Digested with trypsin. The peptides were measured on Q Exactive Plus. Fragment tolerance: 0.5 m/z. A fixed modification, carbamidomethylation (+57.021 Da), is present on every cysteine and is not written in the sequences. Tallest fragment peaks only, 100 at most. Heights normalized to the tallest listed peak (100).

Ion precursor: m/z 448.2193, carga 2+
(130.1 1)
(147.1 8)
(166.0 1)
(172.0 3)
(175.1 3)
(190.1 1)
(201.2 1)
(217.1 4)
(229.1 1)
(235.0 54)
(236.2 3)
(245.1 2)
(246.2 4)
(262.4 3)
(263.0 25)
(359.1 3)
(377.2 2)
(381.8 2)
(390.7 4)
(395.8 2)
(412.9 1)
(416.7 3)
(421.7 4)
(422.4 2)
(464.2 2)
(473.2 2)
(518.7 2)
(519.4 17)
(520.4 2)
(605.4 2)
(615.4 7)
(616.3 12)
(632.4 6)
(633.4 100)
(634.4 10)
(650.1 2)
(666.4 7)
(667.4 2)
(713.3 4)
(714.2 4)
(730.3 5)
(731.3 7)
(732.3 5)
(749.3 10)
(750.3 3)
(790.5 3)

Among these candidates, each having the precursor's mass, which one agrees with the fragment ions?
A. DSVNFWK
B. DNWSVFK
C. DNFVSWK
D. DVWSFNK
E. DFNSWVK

Candidate E. Series b and y, matched ions: 3 for A, 4 for B, 6 for C, 3 for D and 10 for E.

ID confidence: very high, 99%
Marked peaks:
| m/z | ion |
|---|---|
| 147.1 | y1 |
| 235.0 | a2 |
| 245.1 | b2-H2O |
| 246.2 | y2 |
| 263.0 | b2 |
| 359.1 | b3-H2O |
| 377.2 | b3 |
| 390.7 | y6++ |
| 464.2 | b4 |
| 519.4 | y4 |
| 520.4 | y4 M+1 |
| 615.4 | y5-H2O |
| 616.3 | y5-NH3 |
| 633.4 | y5 |
| 634.4 | y5 M+1 |
| 731.3 | b6-H2O |
| 749.3 | b6 |
| 750.3 | b6 M+1 |